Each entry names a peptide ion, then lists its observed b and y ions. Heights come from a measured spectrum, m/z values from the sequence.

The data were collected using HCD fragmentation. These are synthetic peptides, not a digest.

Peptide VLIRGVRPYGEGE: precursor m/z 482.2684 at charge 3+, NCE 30
* (148.060,28) <y1>
* (205.082,23) <y2>
* (213.160,4) <b2>
* (397.772,6) <b7(2+)>
* (527.830,6) <b9(2+)>
* (556.340,23) <b10(2+)>
* (616.823,18) <y11(2+)>
* (620.862,100) <b11(2+)>
* (649.372,75) <b12(2+)>
* (673.365,13) <y12(2+)>

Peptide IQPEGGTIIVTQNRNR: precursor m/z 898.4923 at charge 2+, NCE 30
* (175.119,6) <y1>
* (242.150,12) <b2>
* (289.162,3) <y2>
* (445.263,1) <y3>
* (557.328,1) <y9(2+)>
* (636.363,2) <y11(2+)>
* (664.873,33) <y12(2+)>
* (687.365,1) <y5>
* (729.395,2) <y13(2+)>
* (777.921,100) <y14(2+)>
* (788.412,2) <y6>
* (796.420,2) <b8>
* (841.950,10) <y15(2+)>
* (887.481,3) <y7>
* (909.504,1) <b9>
* (1000.565,2) <y8>
* (1328.739,2) <y12>
* (1554.835,8) <y14>
* (1621.866,2) <b15>

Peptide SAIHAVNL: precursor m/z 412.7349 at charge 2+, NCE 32
* (132.102,46) <y1>
* (159.076,18) <b2>
* (246.145,11) <y2>
* (290.166,7) <b6(2+)>
* (409.219,62) <b4>
* (480.257,100) <b5>
* (579.325,55) <b6>
* (666.393,5) <y6>
* (693.368,18) <b7>

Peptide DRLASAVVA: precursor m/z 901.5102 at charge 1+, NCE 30
* (272.135,11) <b2>
* (385.219,12) <b3>
* (543.289,9) <b5>
* (614.326,11) <b6>
* (713.394,16) <b7>
* (786.483,100) <y8>
* (812.462,26) <b8>

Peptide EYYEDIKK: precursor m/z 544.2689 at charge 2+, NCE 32
* (147.113,45) <y1>
* (275.208,61) <y2>
* (293.113,59) <b2>
* (388.292,43) <y3>
* (398.216,64) <y6(2+)>
* (456.177,3) <b3>
* (479.748,18) <y7(2+)>
* (503.319,60) <y4>
* (632.361,77) <y5>
* (700.246,1) <b5>
* (795.425,100) <y6>
* (941.425,4) <b7>
* (958.488,8) <y7>

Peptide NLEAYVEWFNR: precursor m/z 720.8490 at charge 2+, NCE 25
* (175.119,4) <y1>
* (228.134,76) <b2>
* (289.162,11) <y2>
* (357.177,46) <b3>
* (428.214,32) <b4>
* (436.230,18) <y3>
* (507.246,3) <y7(2+)>
* (591.277,16) <b5>
* (607.285,4) <y9(2+)>
* (622.310,36) <y4>
* (663.828,4) <y10(2+)>
* (690.346,10) <b6>
* (751.352,60) <y5>
* (819.388,6) <b7>
* (850.421,67) <y6>
* (1005.468,3) <b8>
* (1013.484,78) <y7>
* (1084.521,90) <y8>
* (1213.564,100) <y9>

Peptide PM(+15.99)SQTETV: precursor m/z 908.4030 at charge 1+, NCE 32
* (219.134,9) <y2>
* (245.095,100) <b2>
* (332.127,33) <b3>
* (348.177,3) <y3>
* (449.224,5) <y4>
* (460.186,60) <b4>
* (561.234,17) <b5>
* (577.283,5) <y5>
* (664.315,7) <y6>
* (690.276,30) <b6>
* (791.324,13) <b7>